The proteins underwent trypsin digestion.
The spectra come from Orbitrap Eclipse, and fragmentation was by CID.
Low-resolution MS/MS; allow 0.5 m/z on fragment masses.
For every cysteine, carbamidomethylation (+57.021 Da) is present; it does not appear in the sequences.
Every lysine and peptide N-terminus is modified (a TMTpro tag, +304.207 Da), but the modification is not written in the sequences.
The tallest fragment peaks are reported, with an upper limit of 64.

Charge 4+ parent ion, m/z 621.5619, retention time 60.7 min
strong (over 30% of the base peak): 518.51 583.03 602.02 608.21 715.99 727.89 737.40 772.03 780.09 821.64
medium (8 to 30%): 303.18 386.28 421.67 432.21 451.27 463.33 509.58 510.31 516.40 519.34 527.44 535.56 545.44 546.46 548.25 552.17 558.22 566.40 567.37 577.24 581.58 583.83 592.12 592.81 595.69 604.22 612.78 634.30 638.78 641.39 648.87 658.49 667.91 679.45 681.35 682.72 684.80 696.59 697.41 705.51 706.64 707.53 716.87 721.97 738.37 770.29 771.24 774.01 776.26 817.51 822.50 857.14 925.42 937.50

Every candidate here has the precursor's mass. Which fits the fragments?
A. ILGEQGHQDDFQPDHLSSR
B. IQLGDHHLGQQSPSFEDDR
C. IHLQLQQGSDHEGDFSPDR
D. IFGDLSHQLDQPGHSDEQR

Answer: D
b and y ion matches: 6 for A, 6 for B, 4 for C and 25 for D.

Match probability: 0.99
Assigned peaks: [(303.18, "y2"), (432.21, "y3"), (527.44, "y9(2+)"), (583.03, "y15(3+)"), (602.02, "b8(2+)"), (634.30, "y5"), (641.39, "y11(2+)"), (658.49, "b9(2+)"), (705.51, "y12(2+)"), (715.99, "b10(2+)"), (727.89, "b17(3+)"), (737.40, "b4"), (738.37, "b4 13C"), (771.24, "y6"), (774.01, "y13(2+)"), (780.09, "b11(2+)"), (817.51, "y14(2+)"), (857.14, "b13(2+)"), (925.42, "y8"), (937.50, "b6")]